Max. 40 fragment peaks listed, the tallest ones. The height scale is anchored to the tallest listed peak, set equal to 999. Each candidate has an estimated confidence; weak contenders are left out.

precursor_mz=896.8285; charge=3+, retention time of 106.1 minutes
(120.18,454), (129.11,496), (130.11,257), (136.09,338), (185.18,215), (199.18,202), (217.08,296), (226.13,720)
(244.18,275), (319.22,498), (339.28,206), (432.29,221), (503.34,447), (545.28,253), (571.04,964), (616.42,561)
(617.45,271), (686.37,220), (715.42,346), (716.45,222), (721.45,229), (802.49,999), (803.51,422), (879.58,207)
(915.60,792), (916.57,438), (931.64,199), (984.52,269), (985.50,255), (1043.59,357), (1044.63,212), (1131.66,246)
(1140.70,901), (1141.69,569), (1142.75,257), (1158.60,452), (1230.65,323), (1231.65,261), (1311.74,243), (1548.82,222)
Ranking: {"SELENIKGIFVFGNPQLSVIALGSR": "99%"}
Mods: none | Elemental formula: C122H198N32O36 | Calculated monoisotopic mass: 2687.4647 Da | Mass error: -0.4 ppm | Cleavages seen: 15 of 24 | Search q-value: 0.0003 | From protein: Sphingosine-1-phosphate lyase 1 (SGPL1, O95470) | Residues: 432-456 | Organism: Homo sapiens | Neutral mass: 2687.464 Da | Order taken from the database: S1-E2, L3-I6, K7-I9, G13-N14, G23-R25
Ion assignments: 120.18 imm. F | 199.18 b2-H2O | 217.08 b2 | 244.18 y2-H2O | 319.22 y3 | 432.29 y4 | 503.34 y5 | 545.28 a5 | 571.04 y11++ | 616.42 y6 | 617.45 y6 isotope | 686.37 b6 | 715.42 y7 | 802.49 y8 | 803.51 y8 isotope | 915.60 y9 | 916.57 y9 isotope | 984.52 b9 | 1043.59 y10 | 1044.63 y10 isotope | 1131.66 b10 | 1140.70 y11 | 1141.69 y11 isotope | 1230.65 b11 | 1231.65 b11 isotope | 1311.74 y13 | 1548.82 b14

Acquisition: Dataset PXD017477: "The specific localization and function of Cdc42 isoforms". Sample: Homo sapiens. For digestion, trypsin was used. Spectra from Orbitrap Fusion, fragmentation method HCD. Expect fragment mass errors of up to 0.5 m/z.